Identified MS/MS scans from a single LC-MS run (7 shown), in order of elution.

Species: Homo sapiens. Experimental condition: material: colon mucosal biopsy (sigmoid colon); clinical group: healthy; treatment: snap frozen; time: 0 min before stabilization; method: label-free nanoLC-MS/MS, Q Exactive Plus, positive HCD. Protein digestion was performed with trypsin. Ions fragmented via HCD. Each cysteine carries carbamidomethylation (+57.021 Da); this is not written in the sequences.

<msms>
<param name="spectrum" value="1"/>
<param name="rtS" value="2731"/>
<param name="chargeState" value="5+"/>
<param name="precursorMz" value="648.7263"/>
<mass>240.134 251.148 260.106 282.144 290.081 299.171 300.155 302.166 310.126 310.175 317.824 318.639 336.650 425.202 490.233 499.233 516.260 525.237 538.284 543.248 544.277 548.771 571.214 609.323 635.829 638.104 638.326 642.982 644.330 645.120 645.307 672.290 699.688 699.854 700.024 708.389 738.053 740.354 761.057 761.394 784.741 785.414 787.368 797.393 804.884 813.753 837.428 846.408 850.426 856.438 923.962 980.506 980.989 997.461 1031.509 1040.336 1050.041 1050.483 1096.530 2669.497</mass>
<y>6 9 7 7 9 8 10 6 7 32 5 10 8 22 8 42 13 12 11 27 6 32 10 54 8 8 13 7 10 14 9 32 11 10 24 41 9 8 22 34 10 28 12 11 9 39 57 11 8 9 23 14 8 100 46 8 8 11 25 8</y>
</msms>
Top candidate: ERQEEQSAAIHISETLEQKPHFESSTVK with an M+1 precursor
Assignment confidence: high
Monoisotopic mass: 3237.5902 Da
Measured neutral mass: 3238.595 Da (M+1 peak)
Peak identities:
336.65  b5++
516.26  y9++
525.24  b4-H2O
543.25  b4
544.28  y14+++
635.83  y11-NH3++
644.33  y11++
645.12  prec-NH3^5
672.29  b5
699.69  y18+++
699.85  y12-H2O++
700.02  y18+++ 13C
740.35  b13++
761.06  y20+++
761.39  y20+++ 13C
784.74  y21+++
797.39  y7
804.88  b14++
813.75  y22+++
846.41  b15-H2O++
856.44  y23+++
923.96  y16++
980.51  y17++
1031.51  y9

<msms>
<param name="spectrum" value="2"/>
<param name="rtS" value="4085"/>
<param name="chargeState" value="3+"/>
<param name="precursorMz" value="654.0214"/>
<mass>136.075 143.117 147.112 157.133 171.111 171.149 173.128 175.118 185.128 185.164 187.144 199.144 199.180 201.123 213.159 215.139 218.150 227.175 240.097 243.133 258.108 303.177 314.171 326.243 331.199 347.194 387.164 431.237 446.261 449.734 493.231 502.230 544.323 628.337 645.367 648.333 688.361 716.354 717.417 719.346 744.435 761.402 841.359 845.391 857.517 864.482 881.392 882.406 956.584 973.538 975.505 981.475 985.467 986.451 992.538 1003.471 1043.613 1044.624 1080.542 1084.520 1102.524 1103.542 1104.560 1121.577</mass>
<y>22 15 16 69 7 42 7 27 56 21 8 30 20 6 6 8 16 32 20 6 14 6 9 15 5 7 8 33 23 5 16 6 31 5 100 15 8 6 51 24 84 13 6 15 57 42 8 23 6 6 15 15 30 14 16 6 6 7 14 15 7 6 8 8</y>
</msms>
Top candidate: VVGSSGTQEASVLVTIQQR with an M+1 precursor
Assignment confidence: high
Monoisotopic mass: 1958.0433 Da
Measured neutral mass: 1959.042 Da (M+1 peak)
Peak identities:
171.15  a2
173.13  VT-CO internal
175.12  y1
185.16  VL-CO internal
187.14  TI-CO internal
199.14  b2
201.12  VT internal
213.16  VL internal
215.14  TI internal
240.10  QE-H2O internal
258.11  QE internal
303.18  y2
431.24  y3
544.32  y4
628.34  y5-NH3
645.37  y5
688.36  a8
716.35  b8
744.44  y6
845.39  b9
857.52  y7
956.58  y8
985.47  b11-H2O
986.45  b11-NH3
1003.47  b11
1043.61  y9
1044.62  y9 13C
1084.52  b12-H2O
1102.52  b12

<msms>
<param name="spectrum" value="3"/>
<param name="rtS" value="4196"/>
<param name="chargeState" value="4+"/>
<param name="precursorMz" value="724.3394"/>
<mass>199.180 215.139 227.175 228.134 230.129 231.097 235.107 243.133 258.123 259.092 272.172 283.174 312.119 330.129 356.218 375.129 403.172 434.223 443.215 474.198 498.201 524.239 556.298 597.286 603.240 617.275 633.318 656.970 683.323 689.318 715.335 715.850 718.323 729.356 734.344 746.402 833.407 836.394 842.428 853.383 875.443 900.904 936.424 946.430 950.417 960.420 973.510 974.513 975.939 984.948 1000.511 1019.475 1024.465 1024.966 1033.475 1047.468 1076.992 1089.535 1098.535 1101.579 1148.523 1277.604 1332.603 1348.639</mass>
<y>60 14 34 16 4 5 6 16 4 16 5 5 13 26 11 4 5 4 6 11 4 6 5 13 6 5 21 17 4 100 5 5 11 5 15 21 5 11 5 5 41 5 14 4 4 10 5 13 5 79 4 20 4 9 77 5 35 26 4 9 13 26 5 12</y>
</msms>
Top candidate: LIEEAWSPPAEGEHSLEGEVHYSAEK
Assignment confidence: very high
Monoisotopic mass: 2893.3406 Da
Measured neutral mass: 2893.328 Da
Peak identities:
199.18  a2
215.14  IE-CO internal
227.18  b2
230.13  AW-CO internal
231.10  EE-CO internal
243.13  IE internal
258.12  AW internal
259.09  EE internal
312.12  EEA-H2O internal
330.13  EEA internal
356.22  b3
434.22  y4
443.22  IEEA internal
474.20  EAWS internal
556.30  b5
597.29  y5
656.97  y18+++
689.32  y19+++
718.32  y20+++
734.34  y6
833.41  y7
900.90  y16++
936.42  y17++
975.94  y18-H2O++
984.95  y18++
1019.48  y9
1024.47  y19-H2O++
1024.97  y19-NH3++
1033.48  y19++
1076.99  y20++
1148.52  y10
1348.64  y12

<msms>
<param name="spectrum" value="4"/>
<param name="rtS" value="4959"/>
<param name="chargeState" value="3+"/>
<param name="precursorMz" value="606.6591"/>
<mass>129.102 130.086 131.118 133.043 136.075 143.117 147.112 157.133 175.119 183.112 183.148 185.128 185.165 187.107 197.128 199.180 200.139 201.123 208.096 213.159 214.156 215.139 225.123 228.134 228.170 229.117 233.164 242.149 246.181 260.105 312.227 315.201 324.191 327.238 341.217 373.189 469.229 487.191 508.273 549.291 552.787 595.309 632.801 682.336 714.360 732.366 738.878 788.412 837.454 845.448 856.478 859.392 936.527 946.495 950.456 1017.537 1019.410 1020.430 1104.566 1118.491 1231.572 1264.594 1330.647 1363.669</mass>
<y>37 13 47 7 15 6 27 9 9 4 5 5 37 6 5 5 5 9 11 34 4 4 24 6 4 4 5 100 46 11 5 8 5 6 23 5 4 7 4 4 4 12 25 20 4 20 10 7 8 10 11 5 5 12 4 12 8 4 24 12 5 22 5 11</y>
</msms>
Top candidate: LQVIVCSATLHSFDVK with an M+1 precursor
Assignment confidence: high
Monoisotopic mass: 1815.9553 Da
Measured neutral mass: 1816.955 Da (M+1 peak)
Peak identities:
129.10  y1-H2O
130.09  y1-NH3
133.04  imm(C(cam))
147.11  y1
185.17  VI-CO internal
197.13  TL-H2O internal
200.14  QV-CO internal
213.16  VI internal
214.16  a2
215.14  TL internal
225.12  b2-NH3
228.13  QV internal
228.17  y2-H2O
242.15  b2
246.18  y2
260.11  VC internal
312.23  VIV internal
324.19  b3-NH3
341.22  b3
373.19  IVC internal
487.19  HSFD internal
508.27  y4
552.79  y10++
595.31  y5
632.80  y11++
682.34  y12++
714.36  y6-H2O
732.37  y6
738.88  y13++
788.41  y14++
845.45  y7
946.50  y8
1017.54  y9
1104.57  y10
1264.59  y11
1363.67  y12

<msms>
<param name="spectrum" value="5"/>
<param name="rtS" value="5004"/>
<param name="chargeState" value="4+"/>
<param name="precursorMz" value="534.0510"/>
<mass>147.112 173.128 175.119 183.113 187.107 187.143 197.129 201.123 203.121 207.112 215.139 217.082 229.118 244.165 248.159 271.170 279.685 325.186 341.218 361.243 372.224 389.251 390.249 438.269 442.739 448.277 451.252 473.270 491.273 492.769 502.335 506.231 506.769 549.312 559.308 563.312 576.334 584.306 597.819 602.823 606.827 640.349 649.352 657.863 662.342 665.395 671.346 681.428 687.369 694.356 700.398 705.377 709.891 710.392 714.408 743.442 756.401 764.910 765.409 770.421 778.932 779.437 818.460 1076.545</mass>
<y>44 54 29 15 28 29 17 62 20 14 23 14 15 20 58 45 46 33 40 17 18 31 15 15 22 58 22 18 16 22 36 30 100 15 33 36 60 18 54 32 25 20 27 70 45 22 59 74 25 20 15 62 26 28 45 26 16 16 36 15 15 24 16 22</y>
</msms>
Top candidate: KKSEIQTLKEEIEQSLTK with an M+1 precursor
Assignment confidence: high
Monoisotopic mass: 2131.1736 Da
Measured neutral mass: 2132.175 Da (M+1 peak)
Peak identities:
147.11  y1
248.16  y2
361.24  y3
448.28  y4
473.27  b4
559.31  y5-NH3
576.33  y5
602.82  y10++
649.35  b11-NH3++
657.86  b11++
687.37  y6-H2O
705.38  y6
709.89  y12++
710.39  y12++ 13C
714.41  b6
764.91  y13-H2O++
765.41  y13-NH3++
770.42  b13-NH3++
778.93  b13++
779.44  b13++ 13C
818.46  y7
1076.55  y9

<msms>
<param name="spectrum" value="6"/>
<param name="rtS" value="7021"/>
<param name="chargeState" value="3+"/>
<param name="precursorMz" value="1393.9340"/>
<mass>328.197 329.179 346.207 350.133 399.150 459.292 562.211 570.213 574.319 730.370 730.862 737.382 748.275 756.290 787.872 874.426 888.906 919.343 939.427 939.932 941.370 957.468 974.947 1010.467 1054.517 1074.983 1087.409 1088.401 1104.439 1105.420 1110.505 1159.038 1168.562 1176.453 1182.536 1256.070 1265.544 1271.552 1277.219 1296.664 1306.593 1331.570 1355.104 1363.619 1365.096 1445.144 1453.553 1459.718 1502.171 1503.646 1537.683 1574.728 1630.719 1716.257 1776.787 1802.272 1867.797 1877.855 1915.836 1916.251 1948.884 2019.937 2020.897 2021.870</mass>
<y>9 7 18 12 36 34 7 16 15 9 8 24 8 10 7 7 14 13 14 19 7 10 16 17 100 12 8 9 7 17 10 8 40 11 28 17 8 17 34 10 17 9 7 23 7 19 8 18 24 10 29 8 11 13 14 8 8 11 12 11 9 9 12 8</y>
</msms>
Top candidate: ADYPEGDGNWANYNTFGSAEAATSDDYKNPGYYDIQAK with an M+1 precursor
Assignment confidence: high
Monoisotopic mass: 4177.7726 Da
Measured neutral mass: 4178.780 Da (M+1 peak)
Peak identities:
328.20  y3-H2O
329.18  y3-NH3
346.21  y3
350.13  b3
399.15  PEGD internal
459.29  y4
570.21  PEGDGN internal
574.32  y5
730.37  y12++
737.38  y6
748.28  b7
787.87  y13++
888.91  y15++
919.34  b9
939.43  y16++
939.93  y16++ 13C
957.47  y8
974.95  y17++
1010.47  y18++
1054.52  y9
1074.98  y19++
1087.41  b10-H2O
1088.40  b10-NH3
1105.42  b10
1110.51  y20++
1168.56  y10
1176.45  b11
1182.54  y22++
1256.07  y23++
1277.22  y35+++
1296.66  y11
1306.59  y24++
1331.57  y36+++
1355.10  y25-NH3++
1363.62  y25++
1445.14  y26++
1453.55  b13
1459.72  y12
1502.17  y27++
1537.68  y28++
1574.73  y13
1630.72  y29++
1716.26  y31++
1776.79  y15
1802.27  y33++
1877.86  y16
1948.88  y17
2019.94  y18

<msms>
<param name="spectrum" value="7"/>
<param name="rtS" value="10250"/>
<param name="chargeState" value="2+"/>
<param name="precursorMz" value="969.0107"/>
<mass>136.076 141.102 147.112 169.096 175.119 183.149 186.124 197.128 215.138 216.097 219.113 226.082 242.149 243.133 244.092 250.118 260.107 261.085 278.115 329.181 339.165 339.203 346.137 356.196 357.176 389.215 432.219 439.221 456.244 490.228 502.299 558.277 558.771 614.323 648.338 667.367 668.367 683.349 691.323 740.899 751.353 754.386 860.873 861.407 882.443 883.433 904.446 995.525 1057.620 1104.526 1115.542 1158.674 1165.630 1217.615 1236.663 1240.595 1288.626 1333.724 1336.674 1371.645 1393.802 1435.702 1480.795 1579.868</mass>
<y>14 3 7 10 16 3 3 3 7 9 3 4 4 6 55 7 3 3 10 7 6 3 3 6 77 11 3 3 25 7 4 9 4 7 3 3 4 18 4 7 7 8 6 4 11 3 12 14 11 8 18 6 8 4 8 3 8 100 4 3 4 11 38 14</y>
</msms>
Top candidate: NEIVFPAGILQAPFYTR with an M+1 precursor
Assignment confidence: high
Monoisotopic mass: 1935.0254 Da
Measured neutral mass: 1936.007 Da (M+1 peak)
Peak identities:
136.08  imm(Y)
141.10  PA-CO internal
169.10  PA internal
175.12  y1
215.14  EI-CO internal
216.10  a2
226.08  b2-H2O
242.15  LQ internal
243.13  EI internal
244.09  b2
329.18  a3
339.17  b3-H2O
339.20  PAGI internal
357.18  b3
456.24  b4
667.37  y12++
683.35  y5
740.90  y13++
754.39  y6
882.44  y7
995.53  y8
1165.63  y10
1236.66  y11
1333.72  y12
1480.80  y13
1579.87  y14